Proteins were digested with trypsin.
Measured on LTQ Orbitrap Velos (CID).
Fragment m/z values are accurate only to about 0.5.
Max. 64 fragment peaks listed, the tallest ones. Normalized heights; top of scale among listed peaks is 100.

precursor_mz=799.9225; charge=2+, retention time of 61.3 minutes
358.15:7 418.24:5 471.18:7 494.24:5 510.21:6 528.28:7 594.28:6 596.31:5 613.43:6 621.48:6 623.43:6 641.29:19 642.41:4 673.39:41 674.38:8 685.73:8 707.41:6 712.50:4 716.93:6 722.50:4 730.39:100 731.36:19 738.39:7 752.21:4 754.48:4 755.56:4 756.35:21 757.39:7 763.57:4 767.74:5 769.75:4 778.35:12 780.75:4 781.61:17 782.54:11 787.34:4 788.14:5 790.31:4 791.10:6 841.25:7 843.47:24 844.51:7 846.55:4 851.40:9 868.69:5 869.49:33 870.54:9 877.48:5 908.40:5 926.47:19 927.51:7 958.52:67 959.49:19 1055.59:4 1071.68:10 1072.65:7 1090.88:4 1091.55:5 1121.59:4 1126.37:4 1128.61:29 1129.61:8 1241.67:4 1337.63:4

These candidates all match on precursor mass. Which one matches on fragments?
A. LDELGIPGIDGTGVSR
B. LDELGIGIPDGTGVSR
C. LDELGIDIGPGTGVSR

It's C: LDELGIDIGPGTGVSR.

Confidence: secure
Assignments:
358.15 b3
418.24 y4
471.18 b4
510.21 b5-H2O
528.28 b5
613.43 a6
621.48 y13(2+)
623.43 b6-H2O
641.29 b6
642.41 b6 iso1
673.39 y7
674.38 y7 iso1
730.39 y8
731.36 y8 iso1
738.39 b7-H2O
756.35 b7
757.39 b7 iso1
843.47 y9
844.51 y9 iso1
851.40 b8-H2O
869.49 b8
870.54 b8 iso1
908.40 b9-H2O
926.47 b9
927.51 b9 iso1
958.52 y10
959.49 y10 iso1
1071.68 y11
1072.65 y11 iso1
1128.61 y12
1129.61 y12 iso1
1241.67 y13
1337.63 b14